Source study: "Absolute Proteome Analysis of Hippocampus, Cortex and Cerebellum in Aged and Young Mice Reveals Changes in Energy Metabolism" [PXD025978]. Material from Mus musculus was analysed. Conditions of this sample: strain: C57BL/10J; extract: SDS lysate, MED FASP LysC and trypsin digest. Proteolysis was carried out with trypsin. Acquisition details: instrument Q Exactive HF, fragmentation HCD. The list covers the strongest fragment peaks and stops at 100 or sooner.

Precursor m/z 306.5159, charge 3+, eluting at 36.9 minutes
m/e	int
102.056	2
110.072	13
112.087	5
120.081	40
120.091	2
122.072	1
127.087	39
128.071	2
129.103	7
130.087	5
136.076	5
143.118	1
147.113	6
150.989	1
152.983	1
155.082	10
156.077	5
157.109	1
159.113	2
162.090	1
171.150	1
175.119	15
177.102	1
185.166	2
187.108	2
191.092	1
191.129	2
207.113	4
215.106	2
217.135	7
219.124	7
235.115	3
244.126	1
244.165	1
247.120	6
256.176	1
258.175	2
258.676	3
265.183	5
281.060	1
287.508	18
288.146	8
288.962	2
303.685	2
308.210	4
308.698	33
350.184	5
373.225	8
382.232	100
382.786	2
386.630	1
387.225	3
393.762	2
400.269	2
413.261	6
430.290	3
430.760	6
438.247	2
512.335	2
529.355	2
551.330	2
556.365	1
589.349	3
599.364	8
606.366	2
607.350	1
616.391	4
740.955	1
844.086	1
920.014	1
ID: GPFSVVRR (near certain)
Modified residues: none
Molecular formula: C41H68N14O10
Calculated mass: 916.5243 Da
Mass error: +1.7 ppm
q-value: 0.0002
From protein: Peripheral plasma membrane protein CASK (Cask, O70589)
Position in protein: 21-28
Protein's organism: Mus musculus
Precursor neutral mass: 916.526 Da
Order not shown by the fragments: V6-R7
Interpreted peaks: y(6)++ 382.23 | imm F 120.08 | a(2) 127.09 | y(5)++ 308.70 | y(7)+++ 287.51 | y(1) 175.12 | b(2) 155.08 | y(5)-NH3 599.36 | y(6)-H2O++ 373.23 | y(3)-NH3 413.26 | y(7)++ 430.76 | imm R-NH3 112.09 | y(4)++ 265.18 | y(5) 616.39 | y(3) 430.29 | y(4) 529.36 | internal SV-CO 159.11 | internal SV 187.11 | y(4)-NH3 512.34 | y(1)-H2O 157.11 | internal VR 256.18